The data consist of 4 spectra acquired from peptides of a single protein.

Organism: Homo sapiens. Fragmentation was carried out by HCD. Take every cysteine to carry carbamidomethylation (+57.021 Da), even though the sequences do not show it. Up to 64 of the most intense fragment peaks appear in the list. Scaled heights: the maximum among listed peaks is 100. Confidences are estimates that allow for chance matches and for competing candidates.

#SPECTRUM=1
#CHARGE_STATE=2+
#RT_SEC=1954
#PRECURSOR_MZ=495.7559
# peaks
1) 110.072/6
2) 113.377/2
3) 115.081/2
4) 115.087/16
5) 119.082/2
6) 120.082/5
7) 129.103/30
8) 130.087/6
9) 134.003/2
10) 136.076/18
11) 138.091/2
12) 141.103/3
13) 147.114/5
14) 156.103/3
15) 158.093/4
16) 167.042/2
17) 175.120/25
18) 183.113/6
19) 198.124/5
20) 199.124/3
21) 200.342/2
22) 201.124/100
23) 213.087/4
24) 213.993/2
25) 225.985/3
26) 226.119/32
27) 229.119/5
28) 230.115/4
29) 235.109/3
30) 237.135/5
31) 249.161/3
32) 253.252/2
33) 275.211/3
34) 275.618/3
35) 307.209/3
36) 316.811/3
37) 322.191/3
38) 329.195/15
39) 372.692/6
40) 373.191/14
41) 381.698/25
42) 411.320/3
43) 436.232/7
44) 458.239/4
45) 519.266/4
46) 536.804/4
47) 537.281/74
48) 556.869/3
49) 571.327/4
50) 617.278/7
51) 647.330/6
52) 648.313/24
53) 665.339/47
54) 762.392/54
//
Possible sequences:
1) DLPQTNFR | 0.99
Fragment ions: 201.124 a2+ | 537.281 y4+ | 762.392 y6+ | 665.339 y5+ | 226.119 int(PQ) | 175.120 y1+ | 381.698 y6++ | 648.313 y5-NH3+ | 373.191 y6-NH3++ | 436.232 y3+ | 372.692 y6-H2O++ | 647.330 y5-H2O+ | 120.082 imm. F | 198.124 int(PQ-CO) | 229.119 b2+ | 519.266 y4-H2O+ | 230.115 int(QT) | 158.093 y1-NH3+ | 322.191 y2+

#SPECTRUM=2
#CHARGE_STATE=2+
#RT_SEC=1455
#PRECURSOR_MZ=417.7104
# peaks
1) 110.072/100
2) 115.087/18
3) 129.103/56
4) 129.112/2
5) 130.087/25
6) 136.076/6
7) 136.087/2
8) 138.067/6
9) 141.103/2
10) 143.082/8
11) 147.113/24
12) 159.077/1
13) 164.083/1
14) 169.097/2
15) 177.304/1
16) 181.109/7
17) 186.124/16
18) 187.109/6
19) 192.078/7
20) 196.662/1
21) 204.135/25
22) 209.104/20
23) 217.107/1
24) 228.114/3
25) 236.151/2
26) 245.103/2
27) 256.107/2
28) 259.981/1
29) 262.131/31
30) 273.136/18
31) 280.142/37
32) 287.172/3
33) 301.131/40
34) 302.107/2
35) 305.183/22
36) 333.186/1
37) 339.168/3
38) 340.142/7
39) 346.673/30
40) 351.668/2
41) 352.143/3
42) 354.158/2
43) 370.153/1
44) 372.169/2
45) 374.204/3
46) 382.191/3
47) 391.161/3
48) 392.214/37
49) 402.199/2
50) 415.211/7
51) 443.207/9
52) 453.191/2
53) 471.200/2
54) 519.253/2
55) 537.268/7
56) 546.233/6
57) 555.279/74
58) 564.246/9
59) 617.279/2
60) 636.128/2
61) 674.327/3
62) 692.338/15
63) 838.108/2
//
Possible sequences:
1) AAHYSTGK | 0.99
Fragment ions: 110.072 imm. H | 555.279 y5+ | 129.103 y1-H2O+ | 301.131 int(HY) | 280.142 b3+ | 392.214 y4+ | 262.131 b3-H2O+ | 346.673 y6++ | 204.135 y2+ | 130.087 y1-NH3+ | 147.113 y1+ | 305.183 y3+ | 209.104 int(AH) | 273.136 int(HY-CO) | 115.087 a2+ | 186.124 y2-H2O+ | 692.338 y6+ | 443.207 b4+ | 143.082 b2+ | 415.211 a4+ | 537.268 y5-H2O+ | 181.109 int(AH-CO) | 136.076 imm. Y | 187.109 y2-NH3+ | 674.327 y6-H2O+ | 287.172 y3-H2O+ | 382.191 y7++ | 374.204 y4-H2O+ | 372.169 int(AHY) | 159.077 int(TG)

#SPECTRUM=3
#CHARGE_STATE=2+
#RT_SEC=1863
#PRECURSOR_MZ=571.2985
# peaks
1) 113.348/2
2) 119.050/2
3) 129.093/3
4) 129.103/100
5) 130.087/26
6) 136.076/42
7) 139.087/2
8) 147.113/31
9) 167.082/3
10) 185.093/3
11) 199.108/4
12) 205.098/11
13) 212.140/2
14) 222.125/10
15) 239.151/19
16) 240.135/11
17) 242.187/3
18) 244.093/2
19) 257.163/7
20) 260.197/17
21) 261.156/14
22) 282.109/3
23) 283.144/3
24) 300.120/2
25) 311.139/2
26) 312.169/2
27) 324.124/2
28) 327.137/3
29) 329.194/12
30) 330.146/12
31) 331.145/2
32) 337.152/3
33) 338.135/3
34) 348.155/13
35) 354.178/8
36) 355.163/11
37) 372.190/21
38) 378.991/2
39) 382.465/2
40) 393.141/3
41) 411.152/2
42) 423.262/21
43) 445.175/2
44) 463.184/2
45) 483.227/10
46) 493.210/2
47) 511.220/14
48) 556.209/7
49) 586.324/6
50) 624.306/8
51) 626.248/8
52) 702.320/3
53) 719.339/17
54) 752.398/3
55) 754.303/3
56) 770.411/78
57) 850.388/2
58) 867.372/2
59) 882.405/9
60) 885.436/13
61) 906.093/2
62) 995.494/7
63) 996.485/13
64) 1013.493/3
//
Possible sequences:
1) KQDPSYYLK | 0.99
Fragment ions: 129.103 y1-H2O+ | 770.411 y6+ | 136.076 imm. Y | 147.113 y1+ | 130.087 y1-NH3+ | 372.190 b3+ | 423.262 y3+ | 239.151 b2-H2O+ | 260.197 y2+ | 719.339 b6+ | 511.220 int(PSYY) | 885.436 y7+ | 348.155 int(PSY) | 330.146 int(PSY-H2O) | 355.163 b3-NH3+ | 240.135 b2-NH3+ | 882.405 b7+ | 624.306 int(PSYYL) | 354.178 b3-H2O+ | 995.494 b8+ | 257.163 b2+ | 586.324 y4+ | 282.109 int(DPS-H2O) | 185.093 int(PS) | 242.187 y2-H2O+ | 1013.493 y8+ | 702.320 b6-NH3+ | 752.398 y6-H2O+ | 167.082 int(PS-H2O) | 327.137 int(YY) | 463.184 int(DPSY) | 244.093 int(QD) | 300.120 int(DPS)

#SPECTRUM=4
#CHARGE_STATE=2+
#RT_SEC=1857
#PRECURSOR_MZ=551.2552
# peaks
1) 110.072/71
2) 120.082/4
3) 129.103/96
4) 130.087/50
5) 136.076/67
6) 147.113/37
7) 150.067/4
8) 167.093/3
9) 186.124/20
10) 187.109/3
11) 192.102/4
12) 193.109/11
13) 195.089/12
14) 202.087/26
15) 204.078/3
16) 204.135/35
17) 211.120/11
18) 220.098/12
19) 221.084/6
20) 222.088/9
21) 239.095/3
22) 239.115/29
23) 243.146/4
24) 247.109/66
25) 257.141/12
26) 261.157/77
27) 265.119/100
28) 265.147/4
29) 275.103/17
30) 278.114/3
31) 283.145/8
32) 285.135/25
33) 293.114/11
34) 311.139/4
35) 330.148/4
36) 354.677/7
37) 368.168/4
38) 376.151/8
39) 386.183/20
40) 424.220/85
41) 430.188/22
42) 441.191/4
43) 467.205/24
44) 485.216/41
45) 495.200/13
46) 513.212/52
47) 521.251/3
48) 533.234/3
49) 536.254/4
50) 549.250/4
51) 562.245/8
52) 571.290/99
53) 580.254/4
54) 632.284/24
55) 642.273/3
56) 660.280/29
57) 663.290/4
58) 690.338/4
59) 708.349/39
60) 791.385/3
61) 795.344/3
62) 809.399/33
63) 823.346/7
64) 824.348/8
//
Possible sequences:
1) EYTHFYGGK | 0.99
Fragment ions: 265.119 a2+ | 571.290 y5+ | 129.103 y1-H2O+ | 424.220 y4+ | 261.157 y3+ | 110.072 imm. H | 136.076 imm. Y | 513.212 b4-H2O+ | 130.087 y1-NH3+ | 708.349 y6+ | 147.113 y1+ | 204.135 y2+ | 809.399 y7+ | 239.115 int(TH) | 660.280 b5-H2O+ | 285.135 int(HF) | 186.124 y2-H2O+ | 386.183 int(THF) | 275.103 b2-H2O+ | 257.141 int(HF-CO) | 211.120 int(TH-CO) | 293.114 b2+ | 376.151 b3-H2O+ | 283.145 int(FY-CO) | 824.348 b6-H2O+ isotope | 354.677 y6++ | 823.346 b6-H2O+ | 243.146 y3-H2O+ | 549.250 int(YTHF) | 311.139 int(FY) | 120.082 imm. F | 187.109 y2-NH3+ | 278.114 int(YGG) | 791.385 y7-H2O+

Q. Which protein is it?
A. RING-type E3 ubiquitin-protein ligase PPIL2 (PPIL2, Q13356).

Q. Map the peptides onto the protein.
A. EYTHFYGGK (17-25), DLPQTNFR (28-35), KQDPSYYLK (190-198), AAHYSTGK (238-245).

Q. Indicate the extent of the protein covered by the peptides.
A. 34 of 520 residues, which is 7%.